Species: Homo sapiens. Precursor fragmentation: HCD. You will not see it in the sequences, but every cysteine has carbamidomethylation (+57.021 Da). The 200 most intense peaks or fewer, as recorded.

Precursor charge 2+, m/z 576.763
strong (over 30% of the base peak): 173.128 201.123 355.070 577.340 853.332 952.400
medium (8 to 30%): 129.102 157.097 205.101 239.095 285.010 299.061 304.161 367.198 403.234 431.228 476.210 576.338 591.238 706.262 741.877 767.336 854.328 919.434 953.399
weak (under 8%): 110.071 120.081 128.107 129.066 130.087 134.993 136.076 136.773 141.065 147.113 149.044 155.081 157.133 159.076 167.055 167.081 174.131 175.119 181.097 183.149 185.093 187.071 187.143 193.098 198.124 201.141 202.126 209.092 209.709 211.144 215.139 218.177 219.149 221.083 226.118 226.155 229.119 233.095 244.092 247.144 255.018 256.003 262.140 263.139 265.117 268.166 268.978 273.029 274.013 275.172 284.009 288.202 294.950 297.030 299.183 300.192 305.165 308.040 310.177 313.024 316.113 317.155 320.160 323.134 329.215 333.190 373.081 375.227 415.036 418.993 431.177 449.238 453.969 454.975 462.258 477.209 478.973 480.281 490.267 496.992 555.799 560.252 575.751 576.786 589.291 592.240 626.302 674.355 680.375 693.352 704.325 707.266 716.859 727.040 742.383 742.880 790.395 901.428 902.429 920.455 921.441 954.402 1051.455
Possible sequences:
1. TVVFDDGDER (almost certain)
Modifications: none
Elemental formula: C48H73N13O20
Calculated mass: 1151.5095 Da
Intensity explained: 40%
Bonds covered: 7 of 9
Protein match: AT-rich interactive domain-containing protein 4A (ARID4A, P29374)
Precursor neutral mass: 1151.511 Da
Peak assignments:
120.081  imm F
173.128  a(2)
174.131  a(2) 13C
175.119  y(1)
201.123  b(2)
202.126  b(2) 13C
219.149  int(VF-28)
247.144  int(VF)
300.192  b(3)
304.161  y(2)
305.165  y(2) 13C
476.210  y(4)
477.209  y(4) 13C
591.238  y(5)
592.240  y(5) 13C
706.262  y(6)
707.266  y(6) 13C
853.332  y(7)
854.328  y(7) 13C
952.400  y(8)
953.399  y(8) 13C
954.402  y(8) 13C2